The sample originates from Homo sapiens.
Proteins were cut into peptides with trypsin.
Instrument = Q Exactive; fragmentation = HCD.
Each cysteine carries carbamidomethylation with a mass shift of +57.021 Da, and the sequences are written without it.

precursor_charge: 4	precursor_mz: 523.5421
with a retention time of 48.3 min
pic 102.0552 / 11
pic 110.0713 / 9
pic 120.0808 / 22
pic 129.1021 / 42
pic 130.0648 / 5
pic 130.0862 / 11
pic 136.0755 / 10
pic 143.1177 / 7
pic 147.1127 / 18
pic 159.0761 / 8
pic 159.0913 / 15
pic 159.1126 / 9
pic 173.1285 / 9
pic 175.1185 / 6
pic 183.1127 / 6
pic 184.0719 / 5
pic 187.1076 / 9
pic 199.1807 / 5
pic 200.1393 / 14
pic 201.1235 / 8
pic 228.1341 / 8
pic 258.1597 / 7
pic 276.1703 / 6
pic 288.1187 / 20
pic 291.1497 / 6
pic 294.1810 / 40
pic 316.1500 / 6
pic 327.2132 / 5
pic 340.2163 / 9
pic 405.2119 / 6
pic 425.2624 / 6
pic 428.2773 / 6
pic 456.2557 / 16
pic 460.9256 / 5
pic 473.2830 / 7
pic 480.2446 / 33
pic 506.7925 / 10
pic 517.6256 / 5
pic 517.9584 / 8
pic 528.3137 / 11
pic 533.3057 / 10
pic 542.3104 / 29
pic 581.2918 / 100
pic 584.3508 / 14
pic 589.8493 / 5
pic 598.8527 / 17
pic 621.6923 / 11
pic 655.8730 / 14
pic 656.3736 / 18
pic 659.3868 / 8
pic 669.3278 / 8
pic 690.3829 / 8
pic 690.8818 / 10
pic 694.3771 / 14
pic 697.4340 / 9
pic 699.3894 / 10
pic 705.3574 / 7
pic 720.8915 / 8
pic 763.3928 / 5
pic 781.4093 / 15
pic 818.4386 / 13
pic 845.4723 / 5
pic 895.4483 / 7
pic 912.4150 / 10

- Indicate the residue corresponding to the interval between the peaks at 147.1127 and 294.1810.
  Delta = 147.0683; match: phenylalanine (F) (residue mass 147.0684).

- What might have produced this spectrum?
  RAVEKLSVEALNSLTGEFK
Conf.: 99%

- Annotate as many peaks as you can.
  {"102.0552": "Imm-E", "120.0808": "Imm-F", "129.1021": "y1-H2O", "130.0862": "y1-NH3", "147.1127": "y1", "159.0761": "int(TG)", "159.1126": "int(SV-CO)", "173.1285": "int(LS-CO)", "183.1127": "int(LS-H2O)", "187.1076": "int(SV)", "200.1393": "int(LN-CO)", "201.1235": "int(LS)", "228.1341": "int(LN)", "276.1703": "y2-H2O", "288.1187": "int(TGE)", "291.1497": "y5++", "294.1810": "y2", "316.1500": "int(SVE)", "327.2132": "b3", "340.2163": "b6-H2O++", "405.2119": "y3-H2O", "456.2557": "b4", "480.2446": "y4", "506.7925": "b9++", "533.3057": "b10-H2O++", "542.3104": "b10++", "581.2918": "y5", "584.3508": "b5", "589.8493": "b11-H2O++", "598.8527": "b11++", "655.8730": "b12++", "656.3736": "b12++ isotope", "690.3829": "b13-H2O++", "690.8818": "b13-NH3++", "694.3771": "y6", "697.4340": "b6", "699.3894": "b13++", "763.3928": "y7-H2O", "781.4093": "y7", "895.4483": "y8"}

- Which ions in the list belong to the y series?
  y1, y2, y4, y5, y6, y7 and y8.

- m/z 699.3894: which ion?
  That's b13++ at m/z 699.3894, in other words the first 13 residues (RAVEKLSVEALNS), charge 2+.